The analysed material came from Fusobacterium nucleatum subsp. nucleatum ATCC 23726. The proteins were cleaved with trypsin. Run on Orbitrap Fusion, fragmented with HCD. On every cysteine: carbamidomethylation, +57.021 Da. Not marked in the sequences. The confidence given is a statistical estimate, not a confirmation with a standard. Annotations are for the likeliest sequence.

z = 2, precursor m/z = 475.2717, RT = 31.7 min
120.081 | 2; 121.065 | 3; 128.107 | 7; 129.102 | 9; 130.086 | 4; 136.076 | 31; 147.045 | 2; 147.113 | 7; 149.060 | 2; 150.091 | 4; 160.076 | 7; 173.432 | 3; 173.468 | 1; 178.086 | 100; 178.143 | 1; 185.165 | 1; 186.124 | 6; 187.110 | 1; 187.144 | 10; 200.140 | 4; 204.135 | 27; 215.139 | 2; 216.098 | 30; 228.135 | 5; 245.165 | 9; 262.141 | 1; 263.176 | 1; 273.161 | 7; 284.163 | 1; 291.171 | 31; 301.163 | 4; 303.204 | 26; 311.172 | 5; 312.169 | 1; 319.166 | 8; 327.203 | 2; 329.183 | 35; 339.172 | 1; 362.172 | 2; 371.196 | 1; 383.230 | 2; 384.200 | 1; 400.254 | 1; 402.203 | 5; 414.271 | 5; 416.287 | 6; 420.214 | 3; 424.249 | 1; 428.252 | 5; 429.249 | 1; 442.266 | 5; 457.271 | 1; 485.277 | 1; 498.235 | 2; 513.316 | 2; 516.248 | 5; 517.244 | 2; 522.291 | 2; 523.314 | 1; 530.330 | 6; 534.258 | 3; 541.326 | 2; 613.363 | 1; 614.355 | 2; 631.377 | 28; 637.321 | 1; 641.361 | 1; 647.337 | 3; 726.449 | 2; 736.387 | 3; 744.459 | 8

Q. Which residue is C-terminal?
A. K (lysine).

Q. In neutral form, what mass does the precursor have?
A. Using (m/z − 1.00728) × 2, the mass is 948.529 Da.

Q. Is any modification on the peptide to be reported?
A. Reportable modification: yes; acetylation on the N-terminus.

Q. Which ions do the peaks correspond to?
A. 147.113 y1 | 204.135 y2 | 303.204 y3 | 416.287 y4 | 530.330 y5 | 631.377 y6 | 744.459 y7 | 319.166 b2 | 420.214 b3 | 534.258 b4 | 647.337 b5 | 129.102 y1-H2O | 130.086 y1-NH3 | 186.124 y2-H2O | 187.110 y2-NH3 | 613.363 y6-H2O | 614.355 y6-NH3 | 726.449 y7-H2O | 402.203 b3-H2O | 516.248 b4-H2O | 178.086 a1 | 291.171 a2 | 187.144 internal-LT-CO | 200.140 internal-NI-CO | 215.139 internal-LT | 216.098 internal-TN | 228.135 internal-NI | 311.172 internal-LTN-H2O | 327.203 internal-NIV | 329.183 internal-LTN | 428.252 internal-TNIV | 442.266 internal-LTNI | 136.076 immonium Y

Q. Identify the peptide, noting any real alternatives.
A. [+42.0106]-YLTNIVGK [good, 85%]

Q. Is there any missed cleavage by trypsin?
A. Zero.

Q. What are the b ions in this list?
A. b2, b3, b4 and b5.

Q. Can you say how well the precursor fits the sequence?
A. The theoretical value, m/z 475.2713, yields a relative error of +0.9 ppm.

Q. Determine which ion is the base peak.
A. The m/z 178.086 peak is a1, meaning the first residue (Y), charge 1+, minus CO.